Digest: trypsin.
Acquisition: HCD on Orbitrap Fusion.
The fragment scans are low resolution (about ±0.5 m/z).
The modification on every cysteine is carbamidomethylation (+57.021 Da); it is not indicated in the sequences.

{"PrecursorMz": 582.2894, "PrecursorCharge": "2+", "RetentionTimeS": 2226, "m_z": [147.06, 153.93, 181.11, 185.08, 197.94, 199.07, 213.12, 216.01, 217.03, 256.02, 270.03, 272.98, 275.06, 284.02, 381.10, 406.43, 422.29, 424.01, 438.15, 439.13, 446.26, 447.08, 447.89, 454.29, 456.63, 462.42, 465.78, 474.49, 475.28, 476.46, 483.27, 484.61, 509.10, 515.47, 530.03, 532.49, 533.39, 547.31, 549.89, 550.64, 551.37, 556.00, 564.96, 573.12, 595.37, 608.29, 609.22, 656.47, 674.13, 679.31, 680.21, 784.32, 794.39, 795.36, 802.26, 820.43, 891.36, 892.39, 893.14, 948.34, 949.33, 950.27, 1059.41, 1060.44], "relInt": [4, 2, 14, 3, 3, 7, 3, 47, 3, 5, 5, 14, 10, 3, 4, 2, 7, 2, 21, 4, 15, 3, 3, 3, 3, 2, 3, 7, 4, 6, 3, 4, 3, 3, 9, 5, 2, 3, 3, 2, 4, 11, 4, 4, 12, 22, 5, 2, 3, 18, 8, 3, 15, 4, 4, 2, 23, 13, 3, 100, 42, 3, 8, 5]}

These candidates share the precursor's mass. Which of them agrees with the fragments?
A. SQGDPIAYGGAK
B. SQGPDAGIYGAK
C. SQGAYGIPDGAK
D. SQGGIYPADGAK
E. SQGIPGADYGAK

Answer: B
The matched b and y ions number 10 for A, 14 for B, 9 for C, 8 for D and 10 for E.

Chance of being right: 99%
Assigned peaks: y1 = 147.06; b2-H2O = 197.94; b2-NH3 = 199.07; b2 = 216.01; b3-NH3 = 256.02; b3 = 272.98; y3 = 275.06; y4 = 438.15; y4 M+1 = 439.13; y9++ = 446.26; y5 = 551.37; y6 = 608.29; y6 M+1 = 609.22; y7 = 679.31; y7 M+1 = 680.21; y8 = 794.39; y8 M+1 = 795.36; y9 = 891.36; y9 M+1 = 892.39; y10 = 948.34; y10 M+1 = 949.33; y11-NH3 = 1059.41; y11-NH3 M+1 = 1060.44